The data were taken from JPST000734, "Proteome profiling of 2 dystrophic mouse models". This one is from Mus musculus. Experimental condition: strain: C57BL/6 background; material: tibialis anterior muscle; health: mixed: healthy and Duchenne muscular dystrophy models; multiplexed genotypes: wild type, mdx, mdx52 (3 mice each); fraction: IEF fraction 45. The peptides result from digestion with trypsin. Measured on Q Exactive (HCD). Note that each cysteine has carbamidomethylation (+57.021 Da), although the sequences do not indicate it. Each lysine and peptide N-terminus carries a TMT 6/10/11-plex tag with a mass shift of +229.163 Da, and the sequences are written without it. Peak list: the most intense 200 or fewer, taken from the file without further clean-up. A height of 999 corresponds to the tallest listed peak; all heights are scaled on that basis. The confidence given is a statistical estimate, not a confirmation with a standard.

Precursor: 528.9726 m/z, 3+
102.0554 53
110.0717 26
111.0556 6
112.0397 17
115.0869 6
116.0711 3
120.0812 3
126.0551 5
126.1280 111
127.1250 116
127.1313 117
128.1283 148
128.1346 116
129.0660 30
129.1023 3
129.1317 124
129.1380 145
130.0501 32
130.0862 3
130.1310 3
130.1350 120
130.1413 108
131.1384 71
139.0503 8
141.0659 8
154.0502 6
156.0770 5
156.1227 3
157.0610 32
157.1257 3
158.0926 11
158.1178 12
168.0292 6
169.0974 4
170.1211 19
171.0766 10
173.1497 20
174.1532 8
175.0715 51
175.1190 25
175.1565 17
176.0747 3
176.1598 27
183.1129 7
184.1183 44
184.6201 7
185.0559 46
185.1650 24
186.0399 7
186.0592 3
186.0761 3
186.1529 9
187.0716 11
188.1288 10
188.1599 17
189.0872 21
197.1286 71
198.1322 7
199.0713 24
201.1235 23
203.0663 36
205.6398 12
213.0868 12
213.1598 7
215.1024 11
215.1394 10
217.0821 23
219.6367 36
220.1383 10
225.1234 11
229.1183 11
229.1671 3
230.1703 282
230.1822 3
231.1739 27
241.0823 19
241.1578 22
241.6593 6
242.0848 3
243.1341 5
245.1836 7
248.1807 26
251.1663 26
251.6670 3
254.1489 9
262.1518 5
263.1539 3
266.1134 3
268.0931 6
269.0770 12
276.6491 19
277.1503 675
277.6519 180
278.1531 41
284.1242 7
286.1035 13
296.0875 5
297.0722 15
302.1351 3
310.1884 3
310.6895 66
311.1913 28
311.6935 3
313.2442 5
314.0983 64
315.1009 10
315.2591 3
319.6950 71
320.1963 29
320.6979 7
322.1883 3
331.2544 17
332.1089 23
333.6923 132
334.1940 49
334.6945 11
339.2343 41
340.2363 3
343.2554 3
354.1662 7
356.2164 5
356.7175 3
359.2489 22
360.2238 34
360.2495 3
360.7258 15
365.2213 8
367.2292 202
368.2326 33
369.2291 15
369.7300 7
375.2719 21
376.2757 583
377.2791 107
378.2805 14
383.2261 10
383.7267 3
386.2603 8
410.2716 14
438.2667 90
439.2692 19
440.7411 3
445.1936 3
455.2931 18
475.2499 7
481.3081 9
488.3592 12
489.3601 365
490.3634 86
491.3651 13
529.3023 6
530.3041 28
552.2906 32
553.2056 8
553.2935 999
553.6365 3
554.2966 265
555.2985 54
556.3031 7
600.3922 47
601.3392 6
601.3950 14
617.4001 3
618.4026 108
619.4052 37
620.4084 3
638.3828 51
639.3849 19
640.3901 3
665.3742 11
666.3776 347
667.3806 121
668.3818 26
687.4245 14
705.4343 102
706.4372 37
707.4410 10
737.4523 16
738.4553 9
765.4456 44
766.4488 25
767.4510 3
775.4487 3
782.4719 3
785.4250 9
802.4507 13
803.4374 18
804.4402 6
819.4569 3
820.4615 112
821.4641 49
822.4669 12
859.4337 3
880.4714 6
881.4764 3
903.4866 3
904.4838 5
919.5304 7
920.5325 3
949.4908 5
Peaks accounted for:
m/z 376.2757: y1 +K
m/z 489.3601: y2 +L
m/z 245.1836: y2++
m/z 618.4026: y3 +E
m/z 705.4343: y4 +S
m/z 820.4615: y5 +N[+0.9840]
m/z 919.5304: y6 +V
m/z 367.2292: b1 +H
m/z 184.1183: b1++
m/z 438.2667: b2 +A
m/z 219.6367: b2++
m/z 553.2935: b3 +D
m/z 277.1503: b3++
m/z 666.3776: b4 +L
m/z 333.6923: b4++
m/z 765.4456: b5 +V
m/z 383.2261: b5++
m/z 880.4714: b6 +N[+0.9840]
m/z 440.7411: b6++
m/z 359.2489: y1-NH3
m/z 600.3922: y3-H2O
m/z 687.4245: y4-H2O
m/z 802.4507: y5-H2O
m/z 803.4374: y5-NH3
m/z 949.4908: b7-H2O
m/z 475.2499: b7-H2O++
m/z 339.2343: a1
m/z 410.2716: a2
m/z 638.3828: a4
m/z 737.4523: a5
m/z 175.0715: int(N[+0.9840]S-CO)
m/z 185.0559: int(N[+0.9840]S-H2O)
m/z 185.1650: int(LV-CO)
m/z 187.0716: int(AD)
m/z 189.0872: int(SE-CO)
m/z 199.0713: int(SE-H2O)
m/z 201.1235: int(DL-CO)
m/z 203.0663: int(N[+0.9840]S)
m/z 213.1598: int(LV)
m/z 215.1024: int(VN[+0.9840])
m/z 215.1394: int(EL-CO)
m/z 217.0821: int(SE)
m/z 225.1234: int(EL-H2O)
m/z 229.1183: int(DL)
m/z 243.1341: int(EL)
m/z 284.1242: int(VN[+0.9840]S-H2O)
m/z 302.1351: int(VN[+0.9840]S)
m/z 314.0983: int(N[+0.9840]SE-H2O)
m/z 332.1089: int(N[+0.9840]SE)
m/z 445.1936: int(N[+0.9840]SEL)
m/z 102.0554: E immonium
m/z 110.0717: H immonium
m/z 230.1703: whole tag
m/z 126.1280: reporter
m/z 127.1250: reporter
m/z 127.1313: reporter
m/z 128.1283: reporter
m/z 128.1346: reporter
m/z 129.1317: reporter
m/z 129.1380: reporter
m/z 130.1310: reporter
m/z 130.1350: reporter
m/z 130.1413: reporter
m/z 131.1384: reporter
m/z 176.0747: int(N[+0.9840]S-CO) isotope
m/z 184.6201: b1++ isotope
m/z 186.0592: int(N[+0.9840]S-H2O) isotope
m/z 220.1383: b2++ isotope
m/z 231.1739: whole tag isotope
m/z 277.6519: b3++ isotope
m/z 278.1531: b3++ 2nd isotope
m/z 315.1009: int(N[+0.9840]SE-H2O) isotope
m/z 334.1940: b4++ isotope
m/z 334.6945: b4++ 2nd isotope
m/z 340.2363: a1 isotope
m/z 360.2495: y1-NH3 isotope
m/z 368.2326: b1 isotope
m/z 377.2791: y1 isotope
m/z 378.2805: y1 2nd isotope
m/z 383.7267: b5++ isotope
m/z 439.2692: b2 isotope
m/z 490.3634: y2 isotope
m/z 491.3651: y2 2nd isotope
m/z 554.2966: b3 isotope
m/z 555.2985: b3 2nd isotope
m/z 556.3031: b3 3rd isotope
m/z 601.3950: y3-H2O isotope
m/z 619.4052: y3 isotope
m/z 620.4084: y3 2nd isotope
m/z 639.3849: a4 isotope
m/z 640.3901: a4 2nd isotope
m/z 667.3806: b4 isotope
m/z 668.3818: b4 2nd isotope
m/z 706.4372: y4 isotope
m/z 707.4410: y4 2nd isotope
m/z 738.4553: a5 isotope
m/z 766.4488: b5 isotope
m/z 767.4510: b5 2nd isotope
m/z 804.4402: y5-NH3 isotope
m/z 821.4641: y5 isotope
m/z 822.4669: y5 2nd isotope
m/z 881.4764: b6 isotope
m/z 920.5325: y6 isotope
Sequence: HADLVN[+0.9840]SELK
Confidence: 0.99
Calculated mass: 1583.8925 Da
Species: Mus musculus